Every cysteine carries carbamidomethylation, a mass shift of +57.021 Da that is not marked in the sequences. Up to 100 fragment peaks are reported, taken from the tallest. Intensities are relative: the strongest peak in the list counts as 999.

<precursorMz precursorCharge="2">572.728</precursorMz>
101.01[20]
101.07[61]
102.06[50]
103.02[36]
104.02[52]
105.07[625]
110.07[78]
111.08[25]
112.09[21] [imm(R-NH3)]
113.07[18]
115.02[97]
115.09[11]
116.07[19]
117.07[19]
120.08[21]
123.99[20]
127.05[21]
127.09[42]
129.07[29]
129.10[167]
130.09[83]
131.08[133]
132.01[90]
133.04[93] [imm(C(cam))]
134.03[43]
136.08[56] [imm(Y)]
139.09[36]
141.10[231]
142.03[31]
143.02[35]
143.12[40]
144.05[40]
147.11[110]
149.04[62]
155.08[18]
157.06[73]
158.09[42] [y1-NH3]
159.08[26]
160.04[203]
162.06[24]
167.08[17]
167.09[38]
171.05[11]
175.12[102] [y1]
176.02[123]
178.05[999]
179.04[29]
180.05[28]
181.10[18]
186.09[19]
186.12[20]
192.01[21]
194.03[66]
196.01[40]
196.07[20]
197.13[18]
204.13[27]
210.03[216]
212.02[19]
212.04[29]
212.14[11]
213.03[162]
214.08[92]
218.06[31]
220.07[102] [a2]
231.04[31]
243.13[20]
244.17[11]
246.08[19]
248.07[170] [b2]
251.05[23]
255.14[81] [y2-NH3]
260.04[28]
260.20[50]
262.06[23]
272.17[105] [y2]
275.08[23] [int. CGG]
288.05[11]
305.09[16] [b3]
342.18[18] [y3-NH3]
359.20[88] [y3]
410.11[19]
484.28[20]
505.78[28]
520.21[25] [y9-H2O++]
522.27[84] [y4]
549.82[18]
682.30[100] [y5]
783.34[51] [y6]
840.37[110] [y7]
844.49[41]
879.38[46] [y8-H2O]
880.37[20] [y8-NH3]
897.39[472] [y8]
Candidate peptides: {"SCGGTCYSPR": 0.99}
Mods: only the fixed ones
Calculated monoisotopic mass: 1143.4437 Da
Observed mass: 1143.441 Da

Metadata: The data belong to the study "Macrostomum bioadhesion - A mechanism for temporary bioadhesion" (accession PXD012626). The sample analysed here came from Macrostomum lignano. Recorded for this sample: strain: DV1; material: adhesive footprints. Protease used: trypsin. The instrument was Q Exactive, and the fragmentation method was HCD.